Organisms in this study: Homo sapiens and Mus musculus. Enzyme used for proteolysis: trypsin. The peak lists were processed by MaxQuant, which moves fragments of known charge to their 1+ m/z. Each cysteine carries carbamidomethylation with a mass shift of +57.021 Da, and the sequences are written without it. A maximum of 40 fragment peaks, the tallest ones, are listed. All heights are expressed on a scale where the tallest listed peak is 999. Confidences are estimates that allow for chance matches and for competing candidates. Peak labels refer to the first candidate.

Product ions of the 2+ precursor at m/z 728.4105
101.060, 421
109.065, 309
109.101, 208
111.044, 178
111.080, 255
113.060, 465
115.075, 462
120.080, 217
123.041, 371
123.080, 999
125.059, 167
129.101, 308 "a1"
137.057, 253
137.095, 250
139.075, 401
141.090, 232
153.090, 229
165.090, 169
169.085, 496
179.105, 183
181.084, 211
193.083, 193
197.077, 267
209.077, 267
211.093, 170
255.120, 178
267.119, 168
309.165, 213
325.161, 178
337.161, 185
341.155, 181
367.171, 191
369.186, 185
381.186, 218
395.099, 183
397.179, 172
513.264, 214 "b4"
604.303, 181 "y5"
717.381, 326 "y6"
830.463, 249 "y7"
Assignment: [Carbamyl]-IINELILTAQER
Reliability: possible, 40%
Not ruled out: something unlisted, possible, 60%
Observed mass: 1454.806 Da